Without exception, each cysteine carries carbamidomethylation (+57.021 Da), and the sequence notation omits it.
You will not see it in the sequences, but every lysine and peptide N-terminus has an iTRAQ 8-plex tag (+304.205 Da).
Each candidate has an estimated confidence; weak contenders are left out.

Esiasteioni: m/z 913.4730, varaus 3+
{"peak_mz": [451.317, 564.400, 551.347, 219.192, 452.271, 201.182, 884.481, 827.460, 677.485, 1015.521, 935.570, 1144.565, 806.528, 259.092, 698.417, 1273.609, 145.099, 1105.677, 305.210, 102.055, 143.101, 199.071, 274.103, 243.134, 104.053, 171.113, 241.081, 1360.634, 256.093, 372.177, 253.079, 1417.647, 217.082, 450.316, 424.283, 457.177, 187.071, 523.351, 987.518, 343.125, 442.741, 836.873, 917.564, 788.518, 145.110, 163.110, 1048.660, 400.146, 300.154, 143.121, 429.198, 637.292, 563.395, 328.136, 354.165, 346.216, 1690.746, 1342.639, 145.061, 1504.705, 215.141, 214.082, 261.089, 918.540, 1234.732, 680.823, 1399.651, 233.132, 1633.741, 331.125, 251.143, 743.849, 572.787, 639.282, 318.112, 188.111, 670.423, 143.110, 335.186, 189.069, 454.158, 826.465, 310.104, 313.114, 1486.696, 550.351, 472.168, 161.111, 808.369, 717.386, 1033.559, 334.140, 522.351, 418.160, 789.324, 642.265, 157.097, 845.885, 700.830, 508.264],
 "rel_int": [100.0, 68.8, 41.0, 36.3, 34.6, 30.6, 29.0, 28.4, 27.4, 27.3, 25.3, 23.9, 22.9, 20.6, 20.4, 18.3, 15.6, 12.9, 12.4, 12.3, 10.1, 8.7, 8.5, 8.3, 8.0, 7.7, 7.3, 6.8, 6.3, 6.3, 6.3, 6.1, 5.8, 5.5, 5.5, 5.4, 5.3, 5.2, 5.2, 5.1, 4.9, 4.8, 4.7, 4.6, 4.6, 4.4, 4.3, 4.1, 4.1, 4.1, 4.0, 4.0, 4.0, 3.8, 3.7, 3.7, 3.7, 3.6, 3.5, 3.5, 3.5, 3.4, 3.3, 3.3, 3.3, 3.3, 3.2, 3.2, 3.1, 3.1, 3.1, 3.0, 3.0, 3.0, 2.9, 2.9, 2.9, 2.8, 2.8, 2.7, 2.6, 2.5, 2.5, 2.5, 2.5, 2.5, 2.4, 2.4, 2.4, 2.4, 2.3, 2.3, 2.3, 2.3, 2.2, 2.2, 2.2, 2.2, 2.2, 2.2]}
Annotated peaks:
| m/z | ion |
|---|---|
| 451.317 | y1 |
| 564.400 | y2 |
| 551.347 | b2 |
| 884.481 | b5 |
| 827.460 | b4 |
| 677.485 | y3 |
| 1015.521 | b6 |
| 935.570 | y5 |
| 1144.565 | b7 |
| 806.528 | y4 |
| 259.092 | internal EE |
| 698.417 | b3 |
| 1273.609 | b8 |
| 1105.677 | y7 |
| 305.210 | tag ion |
| 102.055 | immonium E |
| 199.071 | internal ES-H2O |
| 274.103 | internal ESG |
| 243.134 | internal LE |
| 104.053 | immonium M |
| 171.113 | internal GL |
| 241.081 | internal EE-H2O |
| 1360.634 | b9 |
| 256.093 | internal ESG-H2O |
| 372.177 | internal LEE |
| 1417.647 | b10 |
| 217.082 | internal ES |
| 424.283 | a1 |
| 187.071 | internal EG |
| 523.351 | a2 |
| 917.564 | y5-H2O |
| 788.518 | y4-H2O |
| 1048.660 | y6 |
| 300.154 | internal EGL |
| 429.198 | internal EGLE |
| 354.165 | internal LEE-H2O |
| 1690.746 | b13 |
| 1342.639 | b9-H2O |
| 145.061 | internal SG |
| 1504.705 | b11 |
| 215.141 | internal LE-CO |
| 261.089 | internal ME |
| 918.540 | y5-NH3 |
| 1234.732 | y8 |
| 1399.651 | b10-H2O |
| 1633.741 | b12 |
| 331.125 | internal GSEG |
| 318.112 | internal EGM |
| 670.423 | a3 |
| 189.069 | internal GM |
| 1486.696 | b11-H2O |
| 334.140 | internal FEG |
Best match: FVFEGMEESGSEGLEELLK - firm
Modifications: only the fixed ones | Chemical formula: C108[13C]14H192N26[15N]2O40S | Error: -0.4 ppm | Backbone bonds with an ion: 17 of 18 | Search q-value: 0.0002 | Measured neutral mass: 2737.397 Da

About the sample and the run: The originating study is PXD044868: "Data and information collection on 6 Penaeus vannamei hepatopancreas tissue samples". Species: Penaeus vannamei. Experimental condition: material: hepatopancreas; treatment: white spot syndrome virus infection; time: 12 h post infection. Proteolysis was carried out with trypsin. Measured on Q Exactive HF.